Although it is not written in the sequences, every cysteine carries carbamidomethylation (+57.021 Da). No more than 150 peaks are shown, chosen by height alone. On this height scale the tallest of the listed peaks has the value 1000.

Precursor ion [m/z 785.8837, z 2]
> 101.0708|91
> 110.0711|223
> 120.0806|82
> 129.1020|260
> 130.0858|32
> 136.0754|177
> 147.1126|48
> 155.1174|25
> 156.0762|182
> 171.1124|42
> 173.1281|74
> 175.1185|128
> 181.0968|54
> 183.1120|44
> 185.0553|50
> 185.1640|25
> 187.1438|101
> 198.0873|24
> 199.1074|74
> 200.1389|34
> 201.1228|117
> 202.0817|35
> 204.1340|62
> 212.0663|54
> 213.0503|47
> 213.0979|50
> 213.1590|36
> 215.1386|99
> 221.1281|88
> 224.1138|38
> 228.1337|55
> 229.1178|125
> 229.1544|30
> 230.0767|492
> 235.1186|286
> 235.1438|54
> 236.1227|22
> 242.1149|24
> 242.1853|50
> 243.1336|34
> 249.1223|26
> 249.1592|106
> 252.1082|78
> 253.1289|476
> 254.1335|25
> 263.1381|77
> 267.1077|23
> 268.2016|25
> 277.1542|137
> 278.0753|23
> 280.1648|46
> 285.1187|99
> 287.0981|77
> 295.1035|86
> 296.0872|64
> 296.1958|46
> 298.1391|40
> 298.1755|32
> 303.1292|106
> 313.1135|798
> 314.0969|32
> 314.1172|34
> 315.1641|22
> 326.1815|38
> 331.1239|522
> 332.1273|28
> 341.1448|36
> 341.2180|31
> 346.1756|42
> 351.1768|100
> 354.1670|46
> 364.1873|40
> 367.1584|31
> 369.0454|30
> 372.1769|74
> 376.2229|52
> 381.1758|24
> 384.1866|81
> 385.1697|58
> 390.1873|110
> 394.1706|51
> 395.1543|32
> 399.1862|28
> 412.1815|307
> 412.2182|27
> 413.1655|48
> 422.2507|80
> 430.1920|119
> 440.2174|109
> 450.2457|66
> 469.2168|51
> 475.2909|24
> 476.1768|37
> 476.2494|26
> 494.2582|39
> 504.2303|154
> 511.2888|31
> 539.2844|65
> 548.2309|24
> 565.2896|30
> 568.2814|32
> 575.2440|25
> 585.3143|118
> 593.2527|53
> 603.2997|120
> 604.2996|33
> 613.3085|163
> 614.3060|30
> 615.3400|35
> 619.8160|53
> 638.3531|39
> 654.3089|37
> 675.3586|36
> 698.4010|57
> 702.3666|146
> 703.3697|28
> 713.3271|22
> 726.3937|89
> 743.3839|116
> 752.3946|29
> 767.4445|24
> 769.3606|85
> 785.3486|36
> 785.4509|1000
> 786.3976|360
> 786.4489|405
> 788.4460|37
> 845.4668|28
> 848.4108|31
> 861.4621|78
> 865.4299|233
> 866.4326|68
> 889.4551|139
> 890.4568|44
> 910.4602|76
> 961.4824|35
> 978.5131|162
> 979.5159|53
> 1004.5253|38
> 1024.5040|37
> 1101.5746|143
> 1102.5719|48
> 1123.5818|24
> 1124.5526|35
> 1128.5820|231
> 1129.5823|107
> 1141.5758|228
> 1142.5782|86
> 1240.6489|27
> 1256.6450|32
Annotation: y(1) +H 156.0762 | y(2) +P 253.1289 | y(3) +H 390.1873 | y(4) +N 504.2303 | y(5) +V 603.2997 | y(6) +V 702.3666 | y(7) +Y 865.4299 | y(8) +L 978.5131 | y(9) +Y 1141.5758 | y(10) +V 1240.6489 | b(2) +DN 230.0767 | b(3) +T 331.1239 | b(4) +V 430.1920 | b(5) +Y 593.2527 | y(2)-H2O 235.1186 | y(3)-H2O 372.1769 | y(7)-NH3 848.4108 | y(8)-NH3 961.4824 | y(9)-NH3 1124.5526 | b(2)-H2O 212.0663 | b(2)-NH3 213.0503 | b(3)-H2O 313.1135 | b(3)-NH3 314.0969 | b(4)-H2O 412.1815 | b(4)-NH3 413.1655 | b(5)-H2O 575.2440 | a(2) 202.0817 | a(3) 303.1292 | TV-CO internal 173.1281 | TV-H2O internal 183.1120 | TV internal 201.1228 | NH-CO internal 224.1138 | VY-CO internal 235.1438 | YL-CO internal 249.1592 | NH internal 252.1082 | VY internal 263.1381 | YL internal 277.1542 | NTV internal 315.1641 | TVY-H2O internal 346.1756 | VNH internal 351.1768 | TVY internal 364.1873 | VYL internal 376.2229 | YLY internal 440.2174 | VVNH internal 450.2457 | LYVV internal 475.2909 | YVVN internal 476.2494 | VYLY internal 539.2844 | H immonium 110.0711 | Y immonium 136.0754 | y(2)-H2O M+1 236.1227 | y(2) M+1 254.1335 | b(3)-H2O M+1 314.1172 | b(3) M+1 332.1273 | y(5) M+1 604.2996 | y(6) M+1 703.3697 | y(7) M+1 866.4326 | y(8) M+1 979.5159 | y(9) M+1 1142.5782
Interpretation: DNTVYLYVVNHPH [firm, 99%]
Modified residues: none
Share of listed intensity explained: 50%
Cleavages seen: 11 of 12
Source protein: Serum paraoxonase/lactonase 3 (PON3, Q15166)
Protein positions: 123-135
Protein's organism: Homo sapiens
Observed mass: 1569.753 Da

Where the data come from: This sample is of Homo sapiens origin. Recorded for this sample: clinical group: histologically normal; time: adult; material: liver; extract: basic reversed-phase peptide fractionation; method: basic reversed-phase fractionation, LTQ Orbitrap Velos; fraction: 11. Precursors were fragmented using HCD.